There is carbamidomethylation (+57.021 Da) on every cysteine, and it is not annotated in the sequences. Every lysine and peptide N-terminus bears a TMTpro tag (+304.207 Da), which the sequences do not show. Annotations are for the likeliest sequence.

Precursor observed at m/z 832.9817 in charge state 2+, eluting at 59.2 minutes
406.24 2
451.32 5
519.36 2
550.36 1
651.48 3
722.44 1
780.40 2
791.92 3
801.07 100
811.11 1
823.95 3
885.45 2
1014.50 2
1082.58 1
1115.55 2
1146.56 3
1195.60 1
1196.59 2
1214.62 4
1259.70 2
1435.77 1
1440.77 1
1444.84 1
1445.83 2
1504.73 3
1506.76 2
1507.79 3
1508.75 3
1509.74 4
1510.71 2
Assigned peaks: 451.32 y1, 550.36 y2, 651.48 y3, 722.44 y4, 1146.56 y8, 1259.70 y9, 406.24 b1, 519.36 b2, 780.40 b5, 1115.55 b8, 1214.62 b9, 1196.59 b9-18, 823.95 prec-18^2+
Peptide: TIGGM[+15.9949]YATVK - high, 99%
Modified residues: oxidation on M5
Theoretical neutral mass: 1663.9464 Da
Intensity explained: 20%
Cleavages seen: 7 of 9
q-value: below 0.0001
Protein match: Preprotein translocase subunit YajC (KY5_1301c, A0A291Q3N5)
Protein positions: 45-54
Organism: Streptomyces formicae
Neutral mass: 1663.949 Da

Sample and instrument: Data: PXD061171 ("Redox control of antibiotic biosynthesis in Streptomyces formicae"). The sample was prepared from Streptomyces formicae. The enzyme used for digestion was trypsin. The peptide ions were fragmented by CID; the mass spectrometer was Orbitrap Eclipse. Low-resolution MS/MS; allow 0.5 m/z on fragment masses.